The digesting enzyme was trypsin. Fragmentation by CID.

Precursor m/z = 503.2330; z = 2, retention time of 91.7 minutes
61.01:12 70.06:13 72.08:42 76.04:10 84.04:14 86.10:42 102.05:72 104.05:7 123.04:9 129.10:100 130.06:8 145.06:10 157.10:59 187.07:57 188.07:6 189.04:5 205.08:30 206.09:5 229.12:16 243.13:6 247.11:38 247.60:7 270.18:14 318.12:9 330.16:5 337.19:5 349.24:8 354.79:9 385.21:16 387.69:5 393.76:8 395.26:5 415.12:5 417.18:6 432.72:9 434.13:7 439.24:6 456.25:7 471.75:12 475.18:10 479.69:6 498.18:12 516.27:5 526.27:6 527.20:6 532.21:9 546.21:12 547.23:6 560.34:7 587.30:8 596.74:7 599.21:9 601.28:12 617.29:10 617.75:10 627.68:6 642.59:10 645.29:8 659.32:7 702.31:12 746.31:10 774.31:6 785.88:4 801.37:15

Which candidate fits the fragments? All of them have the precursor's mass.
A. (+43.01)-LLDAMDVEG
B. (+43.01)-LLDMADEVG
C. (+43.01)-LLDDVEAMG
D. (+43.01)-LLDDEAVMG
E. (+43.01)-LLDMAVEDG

A
The number of matched b and y ions is 9 for A, 6 for B, 4 for C, 4 for D and 5 for E.

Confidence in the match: fairly confident, 90%
Ion assignments: a1 = 129.10; E immonium = 102.05; b1 = 157.10; y2-H2O = 187.07; L/I immonium = 86.10; V immonium = 72.08; y2 = 205.08; LD internal = 229.12; b3 = 385.21; b7 = 801.37; E-H2O immonium = 84.04; b2 = 270.18; b6 = 702.31; y1 = 76.04; MDVE internal = 475.18; y5-H2O = 532.21; b5 = 587.30; b4 = 456.25; M immonium = 104.05; AMDV internal = 417.18